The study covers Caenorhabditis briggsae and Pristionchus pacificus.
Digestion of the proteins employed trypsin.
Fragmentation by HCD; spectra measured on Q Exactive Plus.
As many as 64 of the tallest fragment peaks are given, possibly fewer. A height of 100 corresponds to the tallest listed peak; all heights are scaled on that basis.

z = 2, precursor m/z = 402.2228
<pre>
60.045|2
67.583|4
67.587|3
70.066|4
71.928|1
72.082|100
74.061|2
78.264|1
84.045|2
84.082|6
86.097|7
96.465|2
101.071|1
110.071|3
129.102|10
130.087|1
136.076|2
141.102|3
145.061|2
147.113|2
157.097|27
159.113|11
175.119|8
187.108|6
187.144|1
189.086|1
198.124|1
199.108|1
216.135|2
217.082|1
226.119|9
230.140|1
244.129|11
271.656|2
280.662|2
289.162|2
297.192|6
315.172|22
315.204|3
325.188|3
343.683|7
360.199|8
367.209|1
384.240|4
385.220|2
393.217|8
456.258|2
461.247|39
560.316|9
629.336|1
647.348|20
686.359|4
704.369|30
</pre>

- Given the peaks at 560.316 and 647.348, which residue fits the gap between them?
  The peaks are 87.032 apart, matching serine (S) with residue mass 87.032.

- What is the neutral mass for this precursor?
  Taking the proton mass 1.00728 off the m/z and then multiplying by 2 gives 802.431 Da.

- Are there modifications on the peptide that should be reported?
  No modification to report.

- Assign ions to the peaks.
  y1 at 175.12, y2 at 289.16, y3 at 360.20, y4 at 461.25, y5 at 560.32, y5^2 at 280.66, y6 at 647.35, y7 at 704.37, b2 at 157.10, b3 at 244.13, y5-18^2 at 271.66, y6-18^2 at 315.17, y7-18 at 686.36, y7-18^2 at 343.68, b3-18 at 226.12, b4-18 at 325.19, a2 at 129.10, a3 at 216.14, parent-18^2 at 393.22, int GS at 145.06, int SV-28 at 159.11, int SV at 187.11, immonium S at 60.05, immonium V at 72.08, immonium T at 74.06

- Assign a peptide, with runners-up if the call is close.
  VGSVTANR [0.99]

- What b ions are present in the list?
  b2 and b3.

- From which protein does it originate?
  Fibronectin type-III domain-containing protein (WBGene00107389, A0A8R1UDF7, Pristionchus pacificus), residues 2496 to 2503.